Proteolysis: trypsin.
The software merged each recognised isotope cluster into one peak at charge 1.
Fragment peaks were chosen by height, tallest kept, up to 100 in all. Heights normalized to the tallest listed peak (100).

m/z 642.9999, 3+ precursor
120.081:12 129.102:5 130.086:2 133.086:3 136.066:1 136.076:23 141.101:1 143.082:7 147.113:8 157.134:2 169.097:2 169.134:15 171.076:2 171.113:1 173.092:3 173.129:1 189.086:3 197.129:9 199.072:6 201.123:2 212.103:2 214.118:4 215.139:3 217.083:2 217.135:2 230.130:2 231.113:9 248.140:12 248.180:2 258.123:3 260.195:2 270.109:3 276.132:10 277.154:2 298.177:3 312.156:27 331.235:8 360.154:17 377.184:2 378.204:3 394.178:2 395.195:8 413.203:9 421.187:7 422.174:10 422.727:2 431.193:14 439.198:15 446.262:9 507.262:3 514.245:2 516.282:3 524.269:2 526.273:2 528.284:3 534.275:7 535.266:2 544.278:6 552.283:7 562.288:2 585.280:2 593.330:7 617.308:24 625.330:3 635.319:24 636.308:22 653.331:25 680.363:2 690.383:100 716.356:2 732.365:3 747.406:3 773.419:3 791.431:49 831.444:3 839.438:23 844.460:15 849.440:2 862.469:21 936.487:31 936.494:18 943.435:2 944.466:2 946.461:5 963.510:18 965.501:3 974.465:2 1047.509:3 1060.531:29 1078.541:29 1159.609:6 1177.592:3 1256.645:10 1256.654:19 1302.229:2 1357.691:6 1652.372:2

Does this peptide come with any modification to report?
None to report.

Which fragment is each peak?
F immonium	120.081
y1-H2O+	129.102
y1-NH3+	130.086
Y immonium	136.076
y1+	147.113
PV-CO internal	169.134
TA internal	173.092
DT-CO internal	189.086
PV internal	197.129
DT-H2O internal	199.072
LT internal	215.139
DT internal	217.083
a2+	248.140
b2-H2O+	258.123
y2+	260.195
b2+	276.132
YL internal	277.154
TPV internal	298.177
PVD internal	312.156
y3+	331.235
PFD internal	360.154
YLT internal	378.204
TPVD internal	413.203
b3-H2O+	421.187
b3-NH3+	422.174
y8-H2O++	422.727
PFDA internal	431.193
b3+	439.198
y4+	446.262
b4-H2O+	534.275
PFDAL internal	544.278
b4+	552.283
y5+	593.330
b5-H2O+	635.319
b5-NH3+	636.308
b5+	653.331
y6+	690.383
b6-H2O+	732.365
y7-H2O+	773.419
y7+	791.431
b7-H2O+	831.444
y8-H2O+	844.460
y8+	862.469
b8-H2O+	946.461
y9+	963.510
b9-H2O+	1047.509
y10-H2O+	1060.531
y10+	1078.541
y11-H2O+	1159.609
y12-H2O+	1256.654
y13-H2O+	1357.691

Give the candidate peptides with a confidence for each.
  QFYLTPVDTATPFDALK: 0.99

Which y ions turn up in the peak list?
y1, y2, y3, y4, y5, y6, y7, y8, y9 and y10.